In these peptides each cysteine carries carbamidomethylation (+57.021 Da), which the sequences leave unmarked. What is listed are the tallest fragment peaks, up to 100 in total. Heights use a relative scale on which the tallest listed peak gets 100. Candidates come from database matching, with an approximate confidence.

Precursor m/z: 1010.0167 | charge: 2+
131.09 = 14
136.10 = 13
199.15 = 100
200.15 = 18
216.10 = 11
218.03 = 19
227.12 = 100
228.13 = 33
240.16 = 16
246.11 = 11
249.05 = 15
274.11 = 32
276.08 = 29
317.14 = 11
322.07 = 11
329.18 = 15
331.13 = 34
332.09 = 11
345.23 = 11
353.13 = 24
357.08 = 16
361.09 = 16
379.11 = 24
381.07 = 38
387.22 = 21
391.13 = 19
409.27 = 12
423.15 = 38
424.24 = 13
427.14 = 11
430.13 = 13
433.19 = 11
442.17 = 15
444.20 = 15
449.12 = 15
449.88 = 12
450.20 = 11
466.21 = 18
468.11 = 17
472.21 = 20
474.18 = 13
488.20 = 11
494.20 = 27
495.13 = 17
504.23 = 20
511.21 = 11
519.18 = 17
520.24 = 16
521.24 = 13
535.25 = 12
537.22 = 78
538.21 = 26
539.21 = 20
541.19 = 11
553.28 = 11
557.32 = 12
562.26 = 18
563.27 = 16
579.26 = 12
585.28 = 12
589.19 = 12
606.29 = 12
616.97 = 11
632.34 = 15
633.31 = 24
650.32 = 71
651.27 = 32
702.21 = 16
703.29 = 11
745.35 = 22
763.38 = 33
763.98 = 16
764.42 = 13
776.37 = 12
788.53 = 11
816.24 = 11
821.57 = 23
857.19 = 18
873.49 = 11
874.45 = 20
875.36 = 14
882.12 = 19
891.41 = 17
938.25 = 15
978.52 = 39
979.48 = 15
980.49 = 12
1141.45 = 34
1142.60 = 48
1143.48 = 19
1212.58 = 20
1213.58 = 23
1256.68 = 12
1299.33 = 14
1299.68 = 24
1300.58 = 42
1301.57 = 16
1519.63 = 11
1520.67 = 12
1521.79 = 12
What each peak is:
  276.08 y2
  423.15 y3
  537.22 y4
  650.32 y5
  763.38 y6
  891.41 y7
  978.52 y8
  1141.45 y9
  1212.58 y10
  1299.68 y11
  1519.63 y13
  227.12 b2
  557.32 b5
  1256.68 b11
  519.18 y4-H2O
  632.34 y5-H2O
  633.31 y5-NH3
  745.35 y6-H2O
  874.45 y7-NH3
  199.15 a2
  472.21 a4
  136.10 imm. Y
  424.24 y3 M+1
  538.21 y4 M+1
  651.27 y5 M+1
  875.36 y7-NH3 M+1
  979.48 y8 M+1
  1520.67 y13 M+1
Putative peptide: LLICGYSAYSQIINFEK - 0.99
Mods: only the fixed ones; Elemental formula: C93H143N21O27S; Calculated monoisotopic mass: 2018.0183 Da; Error: +0.3 ppm; Share of listed intensity explained: 42%; Cleavages seen: 13 of 16; From protein: Serine hydroxymethyltransferase (glyA, Q111H1); Organism: Trichodesmium erythraeum; Precursor neutral mass: 2018.019 Da

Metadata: Derived from Trichodesmium erythraeum IMS101. Enzyme: trypsin. Note that the instrument was Orbitrap Fusion. Fragment tolerance: 0.5 m/z.